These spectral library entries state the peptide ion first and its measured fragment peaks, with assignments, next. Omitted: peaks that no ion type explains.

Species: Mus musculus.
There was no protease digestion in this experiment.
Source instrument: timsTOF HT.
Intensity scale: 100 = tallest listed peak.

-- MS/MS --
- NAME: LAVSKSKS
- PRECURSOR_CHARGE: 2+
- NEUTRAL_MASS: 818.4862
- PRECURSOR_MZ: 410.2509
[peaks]
#1 [303.166, 2.6] (y(3)-H2O)
#2 [315.206, 3.1] (VSK internal)
#3 [321.175, 5.1] (y(3))
#4 [344.232, 4.0] (KSK internal)
#5 [353.711, 8.5] (y(7)^2+)
#6 [401.249, 3.7] (precursor-H2O^2+)
#7 [431.264, 10.9] (y(4)-H2O)
#8 [449.277, 14.2] (y(4))
#9 [518.292, 3.9] (y(5)-H2O)
#10 [519.282, 6.1] (y(5)-NH3)
#11 [536.303, 52.8] (y(5))
#12 [586.366, 4.2] (b(6))
#13 [617.369, 2.9] (y(6)-H2O)
#14 [635.376, 100.0] (y(6))
#15 [688.400, 4.9] (y(7)-H2O)
#16 [706.412, 62.6] (y(7))
Confidence: 99%

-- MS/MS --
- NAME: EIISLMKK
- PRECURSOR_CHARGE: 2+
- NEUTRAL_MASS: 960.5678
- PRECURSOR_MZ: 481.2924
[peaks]
#1 [215.142, 11.9] (a(2))
#2 [243.135, 9.4] (b(2))
#3 [275.211, 10.1] (y(2))
#4 [296.197, 5.4] (IIS-H2O internal)
#5 [314.211, 3.5] (IIS internal)
#6 [338.209, 5.9] (b(3)-H2O)
#7 [472.288, 29.0] (precursor-H2O^2+)
#8 [519.330, 14.7] (y(4))
#9 [606.366, 92.3] (y(5))
#10 [719.452, 100.0] (y(6))
#11 [832.535, 7.3] (y(7))
Confidence: 99%